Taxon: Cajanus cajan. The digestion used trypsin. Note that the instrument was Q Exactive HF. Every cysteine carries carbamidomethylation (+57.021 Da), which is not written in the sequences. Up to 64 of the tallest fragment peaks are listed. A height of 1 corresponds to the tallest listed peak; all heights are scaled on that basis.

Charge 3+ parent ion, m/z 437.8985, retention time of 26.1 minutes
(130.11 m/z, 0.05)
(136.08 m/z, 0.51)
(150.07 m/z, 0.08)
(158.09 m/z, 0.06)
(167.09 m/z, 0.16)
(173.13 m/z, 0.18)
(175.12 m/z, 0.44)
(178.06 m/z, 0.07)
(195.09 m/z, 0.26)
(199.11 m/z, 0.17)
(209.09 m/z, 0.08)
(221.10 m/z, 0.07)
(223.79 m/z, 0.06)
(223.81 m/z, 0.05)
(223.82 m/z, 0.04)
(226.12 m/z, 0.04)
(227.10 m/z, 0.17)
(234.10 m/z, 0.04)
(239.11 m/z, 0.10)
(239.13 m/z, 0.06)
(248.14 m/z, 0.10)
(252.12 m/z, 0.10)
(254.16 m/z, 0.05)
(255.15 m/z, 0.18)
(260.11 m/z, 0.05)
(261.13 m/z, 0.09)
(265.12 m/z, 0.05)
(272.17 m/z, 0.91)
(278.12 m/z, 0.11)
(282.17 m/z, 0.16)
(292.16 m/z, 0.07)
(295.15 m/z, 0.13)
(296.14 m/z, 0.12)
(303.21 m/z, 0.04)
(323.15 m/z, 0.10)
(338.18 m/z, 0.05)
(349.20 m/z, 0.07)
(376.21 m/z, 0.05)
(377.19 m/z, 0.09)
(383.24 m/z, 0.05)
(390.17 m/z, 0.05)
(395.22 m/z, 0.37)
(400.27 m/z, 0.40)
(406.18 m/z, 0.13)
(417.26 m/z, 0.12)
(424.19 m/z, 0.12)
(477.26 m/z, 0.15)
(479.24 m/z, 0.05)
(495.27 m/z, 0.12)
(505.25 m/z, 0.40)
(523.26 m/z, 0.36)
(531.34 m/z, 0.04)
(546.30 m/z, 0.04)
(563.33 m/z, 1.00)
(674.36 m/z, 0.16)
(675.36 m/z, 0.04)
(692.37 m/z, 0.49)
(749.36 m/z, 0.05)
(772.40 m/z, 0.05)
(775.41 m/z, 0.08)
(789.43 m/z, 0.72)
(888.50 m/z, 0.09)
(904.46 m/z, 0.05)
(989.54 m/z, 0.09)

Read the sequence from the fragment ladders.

Taking the precursor at m/z 437.8985 with its charge of 3+, we get a neutral mass of 1310.674 Da.

The y ions, taken from the C-terminus, build up from water plus a proton (19.018):
y1 175.12: +156.10 = R
y2 272.17: +97.05 = P
y3 400.27: +128.10 = K
y4 563.33: +163.06 = Y
y5 692.37: +129.04 = E
y6 789.43: +97.06 = P
y7 888.50: +99.07 = V
y8 989.54: +101.04 = T
The last y ion falls 322.14 short of MH+, which corresponds to a gap that this step does not resolve

b series read N-terminus first; origin at a proton (1.007):
b ion 323.15: +322.14 = a gap that this step does not resolve
b ion 424.19: +101.04 = T
b ion 523.26: +99.07 = V
b ion 749.36: +226.10 = perhaps E + P (order unknown)

What the steps support is (322.14 Da)TVPEYKPR; they leave the rest open.

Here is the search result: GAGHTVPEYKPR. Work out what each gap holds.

- GAGH: calculated 322.139, observed 322.14
Peptide mass: 1310.673 Da (calculated).

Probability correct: 0.99
Peaks accounted for:
136.08 → imm(Y)
158.09 → a3
167.09 → internal GH-CO
175.12 → y1
195.09 → internal GH
199.11 → internal PE-CO
209.09 → internal PE-H2O
221.10 → internal HT-H2O
227.10 → internal PE
239.11 → internal HT
254.16 → y2-H2O
255.15 → y2-NH3
272.17 → y2
278.12 → internal GHT-H2O
282.17 → y4^2+
295.15 → a4
296.14 → internal GHT
323.15 → b4
338.18 → internal HTV
376.21 → y9^3+
383.24 → y3-NH3
390.17 → internal PEY
395.22 → y6^2+
400.27 → y3
406.18 → b5-H2O
424.19 → b5
495.27 → a6
505.25 → b6-H2O
523.26 → b6
546.30 → y4-NH3
563.33 → y4
674.36 → y5-H2O
692.37 → y5
749.36 → b8
772.40 → y6-NH3
789.43 → y6
888.50 → y7
989.54 → y8